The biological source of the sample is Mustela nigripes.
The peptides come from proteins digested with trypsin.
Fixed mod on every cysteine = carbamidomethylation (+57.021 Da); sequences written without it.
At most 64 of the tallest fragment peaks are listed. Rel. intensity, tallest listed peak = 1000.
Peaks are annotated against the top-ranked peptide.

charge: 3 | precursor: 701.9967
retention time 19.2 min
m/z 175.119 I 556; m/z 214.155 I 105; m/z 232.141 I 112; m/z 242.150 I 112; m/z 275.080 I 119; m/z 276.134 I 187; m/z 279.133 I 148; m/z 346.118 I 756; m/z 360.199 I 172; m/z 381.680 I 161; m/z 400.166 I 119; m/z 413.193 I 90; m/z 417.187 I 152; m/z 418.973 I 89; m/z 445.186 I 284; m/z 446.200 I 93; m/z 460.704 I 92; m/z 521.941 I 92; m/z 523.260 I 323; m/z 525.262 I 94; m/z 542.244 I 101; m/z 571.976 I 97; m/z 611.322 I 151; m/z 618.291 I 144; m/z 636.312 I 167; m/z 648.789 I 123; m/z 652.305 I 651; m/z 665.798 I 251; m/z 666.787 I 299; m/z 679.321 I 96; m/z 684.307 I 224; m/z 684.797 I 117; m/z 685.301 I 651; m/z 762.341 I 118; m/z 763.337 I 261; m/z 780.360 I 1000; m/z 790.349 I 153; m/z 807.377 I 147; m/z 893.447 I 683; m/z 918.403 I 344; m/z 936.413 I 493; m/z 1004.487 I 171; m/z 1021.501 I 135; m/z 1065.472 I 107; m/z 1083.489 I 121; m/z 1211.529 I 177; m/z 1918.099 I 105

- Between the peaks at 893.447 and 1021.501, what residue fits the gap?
  A residue mass of 128.059, that of glutamine (Q), matches the observed gap of 128.054.

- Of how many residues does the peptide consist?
  17 amino acid residues.

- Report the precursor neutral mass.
  Take the m/z, subtract 1.00728, multiply what remains by 3, and you get 2102.968 Da.

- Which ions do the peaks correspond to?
  175.12 -> y1+ +R, 232.14 -> y2+ +G, 360.20 -> y3+ +Q, 523.26 -> y4+ +Y, 652.31 -> y5+ +E, 780.36 -> y6+ +Q, 893.45 -> y7+ +I, 1021.50 -> y8+ +Q, 636.31 -> b5+, 936.41 -> b8+ +DGQ, 1083.49 -> b9+ +F, 542.24 -> b9++, 1211.53 -> b10+ +Q, 762.34 -> y6-H2O+, 763.34 -> y6-NH3+, 381.68 -> y6-H2O++, 1004.49 -> y8-NH3+, 618.29 -> b5-H2O+, 790.35 -> b7-H2O+, 918.40 -> b8-H2O+, 1065.47 -> b9-H2O+, 214.16 -> int QL-CO, 242.15 -> int QL, 276.13 -> int QF

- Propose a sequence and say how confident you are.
  EQLHQDGQFQIQEYQGR, confident, 99%

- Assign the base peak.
  m/z 780.360 is y6+: the last 6 residues (QEYQGR), charge 1+.